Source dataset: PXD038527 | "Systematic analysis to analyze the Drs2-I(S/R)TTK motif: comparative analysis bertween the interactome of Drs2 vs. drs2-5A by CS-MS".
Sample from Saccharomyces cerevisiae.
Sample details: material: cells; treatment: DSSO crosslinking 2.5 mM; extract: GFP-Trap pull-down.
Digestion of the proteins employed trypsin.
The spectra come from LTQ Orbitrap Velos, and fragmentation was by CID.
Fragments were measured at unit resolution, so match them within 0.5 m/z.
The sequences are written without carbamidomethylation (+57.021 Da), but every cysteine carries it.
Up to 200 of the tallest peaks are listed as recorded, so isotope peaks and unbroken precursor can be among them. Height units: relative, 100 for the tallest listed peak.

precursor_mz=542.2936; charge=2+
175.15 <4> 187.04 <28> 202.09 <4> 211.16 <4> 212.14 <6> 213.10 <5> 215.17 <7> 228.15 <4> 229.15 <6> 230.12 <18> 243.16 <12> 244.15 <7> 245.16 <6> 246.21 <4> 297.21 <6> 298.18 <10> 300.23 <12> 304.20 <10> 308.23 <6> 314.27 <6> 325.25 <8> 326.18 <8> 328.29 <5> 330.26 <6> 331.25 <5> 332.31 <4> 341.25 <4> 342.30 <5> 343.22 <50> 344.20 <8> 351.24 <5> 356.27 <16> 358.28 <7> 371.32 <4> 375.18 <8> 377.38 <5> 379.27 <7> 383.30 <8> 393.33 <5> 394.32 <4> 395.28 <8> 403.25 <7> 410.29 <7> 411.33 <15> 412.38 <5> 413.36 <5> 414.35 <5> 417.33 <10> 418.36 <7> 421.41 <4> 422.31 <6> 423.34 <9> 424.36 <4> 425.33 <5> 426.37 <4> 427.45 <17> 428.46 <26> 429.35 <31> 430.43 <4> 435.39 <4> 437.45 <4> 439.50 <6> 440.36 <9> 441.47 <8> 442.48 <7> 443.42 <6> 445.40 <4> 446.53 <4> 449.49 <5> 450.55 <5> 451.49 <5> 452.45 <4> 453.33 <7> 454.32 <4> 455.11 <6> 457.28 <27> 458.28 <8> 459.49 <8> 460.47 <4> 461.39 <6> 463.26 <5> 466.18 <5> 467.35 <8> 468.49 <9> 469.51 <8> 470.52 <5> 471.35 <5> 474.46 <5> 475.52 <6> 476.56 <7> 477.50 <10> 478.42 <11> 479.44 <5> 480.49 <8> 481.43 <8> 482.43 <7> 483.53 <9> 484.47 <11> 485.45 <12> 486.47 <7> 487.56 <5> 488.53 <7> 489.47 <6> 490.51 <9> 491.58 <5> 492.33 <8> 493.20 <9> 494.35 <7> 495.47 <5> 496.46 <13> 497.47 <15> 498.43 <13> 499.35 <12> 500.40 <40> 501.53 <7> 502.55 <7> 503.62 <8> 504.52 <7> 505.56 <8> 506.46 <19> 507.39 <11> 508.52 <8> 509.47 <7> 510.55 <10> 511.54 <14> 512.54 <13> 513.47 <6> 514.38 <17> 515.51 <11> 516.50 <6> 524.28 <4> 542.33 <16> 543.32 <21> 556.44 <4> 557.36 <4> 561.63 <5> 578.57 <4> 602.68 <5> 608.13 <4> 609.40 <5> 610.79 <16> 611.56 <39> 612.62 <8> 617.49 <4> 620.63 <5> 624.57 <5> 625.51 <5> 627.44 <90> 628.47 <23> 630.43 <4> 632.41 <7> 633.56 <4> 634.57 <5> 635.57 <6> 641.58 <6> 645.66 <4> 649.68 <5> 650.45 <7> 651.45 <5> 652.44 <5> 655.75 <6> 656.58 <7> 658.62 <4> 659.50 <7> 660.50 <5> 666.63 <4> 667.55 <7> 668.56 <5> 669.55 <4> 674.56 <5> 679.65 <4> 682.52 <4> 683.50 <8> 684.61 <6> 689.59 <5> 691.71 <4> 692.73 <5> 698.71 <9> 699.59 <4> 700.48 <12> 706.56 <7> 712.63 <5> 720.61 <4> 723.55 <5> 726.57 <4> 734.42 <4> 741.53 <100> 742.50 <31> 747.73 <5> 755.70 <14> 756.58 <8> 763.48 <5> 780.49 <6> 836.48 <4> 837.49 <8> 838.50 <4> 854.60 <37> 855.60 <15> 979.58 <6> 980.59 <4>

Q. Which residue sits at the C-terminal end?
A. Arginine [R].

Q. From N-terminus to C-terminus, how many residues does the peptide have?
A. The peptide has 9 residues.

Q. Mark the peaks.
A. {"175.15": "y1", "304.20": "y2", "417.33": "y3", "627.44": "y5", "741.53": "y6", "854.60": "y7", "485.45": "y8++", "230.12": "b2", "343.22": "b3", "457.28": "b4", "780.49": "b7", "212.14": "b2-H2O", "325.25": "b3-H2O", "326.18": "b3-NH3", "763.48": "b7-NH3", "458.28": "b4 isotope", "628.47": "y5 isotope", "742.50": "y6 isotope", "855.60": "y7 isotope"}

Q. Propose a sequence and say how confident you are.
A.
- NDINPLIER: high

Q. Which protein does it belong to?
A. Trafficking protein particle complex III-specific subunit 85 (TRS85, P46944), residues 477 to 485.

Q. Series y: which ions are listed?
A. y1, y2, y3, y5, y6, y7 and y8.

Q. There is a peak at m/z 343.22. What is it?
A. The peak at m/z 343.22 is the ion b3, which here means the first 3 residues (NDI), charge 1+.